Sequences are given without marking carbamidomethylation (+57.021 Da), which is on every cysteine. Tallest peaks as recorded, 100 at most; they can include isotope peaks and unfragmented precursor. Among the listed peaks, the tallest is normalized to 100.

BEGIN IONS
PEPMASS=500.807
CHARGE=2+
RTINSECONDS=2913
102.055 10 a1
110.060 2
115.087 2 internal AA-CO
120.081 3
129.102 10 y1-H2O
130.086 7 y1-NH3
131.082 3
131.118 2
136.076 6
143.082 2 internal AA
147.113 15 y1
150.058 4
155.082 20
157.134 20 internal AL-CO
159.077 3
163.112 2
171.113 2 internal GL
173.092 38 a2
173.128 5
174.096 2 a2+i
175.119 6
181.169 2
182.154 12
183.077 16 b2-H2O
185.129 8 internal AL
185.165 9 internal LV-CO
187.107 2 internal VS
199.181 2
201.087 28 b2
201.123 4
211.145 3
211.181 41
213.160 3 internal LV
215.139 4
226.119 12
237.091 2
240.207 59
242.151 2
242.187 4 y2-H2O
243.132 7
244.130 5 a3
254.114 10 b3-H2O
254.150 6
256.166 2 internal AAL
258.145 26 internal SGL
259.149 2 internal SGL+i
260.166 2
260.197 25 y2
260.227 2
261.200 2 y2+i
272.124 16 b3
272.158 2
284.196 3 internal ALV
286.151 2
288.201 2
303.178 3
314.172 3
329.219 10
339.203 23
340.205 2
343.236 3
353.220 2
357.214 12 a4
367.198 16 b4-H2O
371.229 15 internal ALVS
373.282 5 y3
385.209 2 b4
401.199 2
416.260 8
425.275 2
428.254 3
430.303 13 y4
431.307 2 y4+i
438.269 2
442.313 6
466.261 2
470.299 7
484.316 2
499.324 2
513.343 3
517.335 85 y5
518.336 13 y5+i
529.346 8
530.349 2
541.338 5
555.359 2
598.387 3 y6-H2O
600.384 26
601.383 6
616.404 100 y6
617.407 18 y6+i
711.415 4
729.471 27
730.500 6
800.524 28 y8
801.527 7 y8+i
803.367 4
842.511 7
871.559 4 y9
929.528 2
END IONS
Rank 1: EAALVSGLLK
Estimated confidence: very high
Next best: none
Explained intensity: 59%
Bond coverage: 9 of 9

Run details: Protease used: trypsin. The peptide ions were fragmented by HCD; the mass spectrometer was Q Exactive.